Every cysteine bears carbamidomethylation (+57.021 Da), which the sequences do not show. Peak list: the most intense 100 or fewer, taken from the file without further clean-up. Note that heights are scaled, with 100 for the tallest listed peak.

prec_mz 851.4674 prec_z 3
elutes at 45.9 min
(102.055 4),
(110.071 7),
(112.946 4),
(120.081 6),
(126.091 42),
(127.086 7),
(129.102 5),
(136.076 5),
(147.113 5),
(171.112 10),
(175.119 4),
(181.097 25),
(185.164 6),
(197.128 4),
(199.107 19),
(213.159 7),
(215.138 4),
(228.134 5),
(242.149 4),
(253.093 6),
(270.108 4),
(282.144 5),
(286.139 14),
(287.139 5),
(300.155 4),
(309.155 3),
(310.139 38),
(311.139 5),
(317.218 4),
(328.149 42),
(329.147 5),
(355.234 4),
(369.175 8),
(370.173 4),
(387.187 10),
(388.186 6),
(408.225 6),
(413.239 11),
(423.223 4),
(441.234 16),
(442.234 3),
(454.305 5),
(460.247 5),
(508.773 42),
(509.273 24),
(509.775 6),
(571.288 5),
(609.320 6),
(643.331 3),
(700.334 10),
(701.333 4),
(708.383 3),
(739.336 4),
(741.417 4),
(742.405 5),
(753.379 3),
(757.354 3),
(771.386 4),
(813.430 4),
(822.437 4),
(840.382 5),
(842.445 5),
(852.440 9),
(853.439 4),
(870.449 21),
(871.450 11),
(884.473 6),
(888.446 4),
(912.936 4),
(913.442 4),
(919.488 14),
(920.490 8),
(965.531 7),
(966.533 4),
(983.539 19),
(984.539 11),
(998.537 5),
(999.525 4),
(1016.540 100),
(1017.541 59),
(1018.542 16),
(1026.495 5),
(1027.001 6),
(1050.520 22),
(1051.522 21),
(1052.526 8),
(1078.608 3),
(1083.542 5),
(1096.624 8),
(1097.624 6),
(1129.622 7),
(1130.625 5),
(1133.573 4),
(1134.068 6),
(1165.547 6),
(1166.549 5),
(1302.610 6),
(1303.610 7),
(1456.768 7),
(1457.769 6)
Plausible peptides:
  VLAK[Acetyl]TADELLPTEIPPNVYEGLK (0.99)
Calculated monoisotopic mass: 2551.3785 Da; Bond coverage: 14 of 22; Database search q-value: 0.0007; Protein's organism: Streptomyces coelicolor; Order taken from the database: V1-L2, A3-K4, A6-D7, P11-E13, N17-V18, Y19-E20, G21-L22
Ion assignments:
147.11	y_1
317.22	y_3
609.32	y_5
822.44	y_7
919.49	y_8
460.25	y_8 2+
1016.54	y_9
508.77	y_9 2+
1129.62	y_10
1456.77	y_13
999.53	y_18 2+
213.16	b_2
454.31	b_4
741.42	b_7
870.45	b_8
983.54	b_9
1096.62	b_10
129.10	y_1-H2O
998.54	y_9-H2O
965.53	b_9-H2O
1078.61	b_10-H2O
185.16	a_2
282.14	int EGL-H2O
300.16	int EGL
309.16	int PPN
310.14	int PTE-H2O
328.15	int PTE
355.23	int LAK[Acetyl]
408.23	int PPNV
441.23	int LPTE
571.29	int PPNVY
700.33	int PPNVYE
102.06	imm(E)
126.09	imm(K(ac)-NH3)
136.08	imm(Y)
311.14	int PTE-H2O iso1
442.23	int LPTE iso1
509.27	y_9 2+ iso1
509.78	y_9 2+ iso2
701.33	int PPNVYE iso1
871.45	b_8 iso1
920.49	y_8 iso1
966.53	b_9-H2O iso1
984.54	b_9 iso1
1017.54	y_9 iso1
1018.54	y_9 iso2
1097.62	b_10 iso1
1130.63	y_10 iso1
1457.77	y_13 iso1

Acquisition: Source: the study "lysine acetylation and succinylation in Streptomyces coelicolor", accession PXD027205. The sample originates from Streptomyces coelicolor. Enzyme used for proteolysis: trypsin. MS instrument: Q Exactive HF-X | fragmentation: HCD.